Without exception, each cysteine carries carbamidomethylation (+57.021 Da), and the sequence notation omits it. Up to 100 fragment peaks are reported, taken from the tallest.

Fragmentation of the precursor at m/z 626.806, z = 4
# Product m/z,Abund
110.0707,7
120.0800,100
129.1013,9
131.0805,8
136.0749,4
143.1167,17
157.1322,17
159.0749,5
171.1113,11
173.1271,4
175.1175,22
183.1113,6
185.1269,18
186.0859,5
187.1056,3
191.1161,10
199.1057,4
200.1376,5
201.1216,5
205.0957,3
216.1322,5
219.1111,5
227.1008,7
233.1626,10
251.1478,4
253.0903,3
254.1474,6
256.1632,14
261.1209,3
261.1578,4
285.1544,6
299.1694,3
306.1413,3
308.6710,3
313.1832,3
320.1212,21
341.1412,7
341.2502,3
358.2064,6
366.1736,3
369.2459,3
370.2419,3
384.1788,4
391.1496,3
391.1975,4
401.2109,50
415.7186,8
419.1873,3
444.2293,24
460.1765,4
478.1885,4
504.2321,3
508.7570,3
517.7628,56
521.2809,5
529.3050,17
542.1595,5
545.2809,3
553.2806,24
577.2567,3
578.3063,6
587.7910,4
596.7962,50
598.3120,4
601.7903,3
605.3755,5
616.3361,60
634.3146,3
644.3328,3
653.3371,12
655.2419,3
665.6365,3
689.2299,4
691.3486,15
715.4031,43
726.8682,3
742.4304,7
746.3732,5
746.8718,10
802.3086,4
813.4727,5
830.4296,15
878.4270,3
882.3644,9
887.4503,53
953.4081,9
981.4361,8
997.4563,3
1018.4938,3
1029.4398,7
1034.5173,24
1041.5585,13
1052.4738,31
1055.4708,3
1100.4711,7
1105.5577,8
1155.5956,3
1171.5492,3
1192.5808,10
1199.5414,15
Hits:
1) (ac)-ANILHDDCAFLSAFGDVSKPER: 90%
Modifications: acetylation on the N-terminus | Formula: C109H166N30O36S | Calculated monoisotopic mass: 2503.1802 Da | Backbone bonds with an ion: 12 of 21 | Measured neutral mass: 2503.195 Da | Order not fixed by the main ion series: A1-A9, P20-E21
Labelled peaks:
  120.08 F immonium
  616.34 y5
  517.76 y9^2+
  887.45 y8
  596.80 y11^2+
  401.21 y3
  715.40 y6
  444.23 y8^2+
  553.28 y10^2+
  1034.52 y9
  175.12 y1
  320.12 int(FGD)
  529.31 y4
  830.43 y7
  653.34 y12^2+
  191.12 int(AF-CO)
  1192.58 y11
  233.16 int(FL-CO)
  131.08 int(SA-CO)
  1105.56 y10
  415.72 y7^2+
  110.07 H immonium
  227.10 int(PE)
  358.21 y6^2+
  183.11 int(LS-H2O)
  201.12 int(LS)
  216.13 int(SK)
  159.07 int(SA)
  219.11 int(AF)
  199.11 int(PE-CO)
  261.16 int(FL)
  251.15 int(LH)
  173.13 int(LS-CO)
  587.79 y11-H2O^2+
  205.10 int(FG)
  187.11 int(VS)
  644.33 y12-H2O^2+
  726.87 y13^2+
  313.18 a3
  253.09 int(HD)
  306.14 int(SAF)
  308.67 y5^2+
  366.17 int(LHD)
  508.76 y9-H2O^2+
  419.19 int(FGDV)

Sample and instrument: Species of origin: Homo sapiens. Frag. method: HCD.